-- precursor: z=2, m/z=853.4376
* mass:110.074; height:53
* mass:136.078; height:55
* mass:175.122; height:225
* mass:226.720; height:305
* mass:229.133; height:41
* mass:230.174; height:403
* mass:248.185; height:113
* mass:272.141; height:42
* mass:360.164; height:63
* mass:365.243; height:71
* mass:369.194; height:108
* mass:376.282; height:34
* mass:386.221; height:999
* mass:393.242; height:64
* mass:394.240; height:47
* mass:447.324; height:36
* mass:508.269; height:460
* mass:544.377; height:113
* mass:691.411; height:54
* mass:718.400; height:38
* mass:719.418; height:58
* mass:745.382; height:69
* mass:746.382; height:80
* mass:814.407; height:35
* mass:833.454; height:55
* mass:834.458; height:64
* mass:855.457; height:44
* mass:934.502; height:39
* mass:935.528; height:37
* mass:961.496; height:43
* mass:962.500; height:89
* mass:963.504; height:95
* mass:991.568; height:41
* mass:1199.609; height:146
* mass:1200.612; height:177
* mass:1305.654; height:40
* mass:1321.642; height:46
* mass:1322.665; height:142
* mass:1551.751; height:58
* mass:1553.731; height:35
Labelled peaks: 175.122: y1; 386.221: y3; 745.382: y6; 393.242: b1; 508.269: b2; 718.400: b4; 961.496: b6; 272.141: y2-NH3; 369.194: y3-NH3; 365.243: a1; 360.164: PFD internal; 136.078: Imm-Y; 230.174: intact tag
Possible peptides:
- [+229.1629]-YDPINEPFDPNR (confidence 99%)
Modified residues: a TMT 6/10/11-plex tag on the N-terminus
Elemental formula: C74[13C]4H113N18[15N]O24
Precursor mass error: +17.3 ppm
Backbone bonds with an ion: 6 of 11
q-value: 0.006
Precursor neutral mass: 1704.861 Da
Residues the ladder does not order: P3-I4, N5-E6, P7-D9, P10-N11

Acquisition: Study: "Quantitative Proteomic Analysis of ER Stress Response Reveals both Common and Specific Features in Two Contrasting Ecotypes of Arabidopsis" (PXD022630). organism=Arabidopsis thaliana. Protein cleavage by trypsin. Spectra were recorded on Q Exactive using HCD fragmentation.